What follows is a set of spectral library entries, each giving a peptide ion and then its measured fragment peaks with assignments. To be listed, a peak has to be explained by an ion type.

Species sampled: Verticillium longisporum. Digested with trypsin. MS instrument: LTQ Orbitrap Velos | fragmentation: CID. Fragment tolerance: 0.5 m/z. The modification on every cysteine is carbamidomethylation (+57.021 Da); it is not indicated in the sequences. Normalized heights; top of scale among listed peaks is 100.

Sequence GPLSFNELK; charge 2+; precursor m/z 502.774
155.1 ... 8 b_2
242.2 ... 9 y_2-H2O
243.3 ... 11 y_2-NH3 or y_4-H2O^2
260.3 ... 13 y_2
268.1 ... 25 b_3
389.3 ... 9 y_3
474.4 ... 20 y_8^2 or a_5
484.3 ... 29 b_5-H2O
493.8 ... 54 parent-H2O^2
650.5 ... 54 y_5
651.3 ... 30 y_5+i
737.5 ... 100 y_6
841.4 ... 13 b_8-NH3
Probability correct: 0.99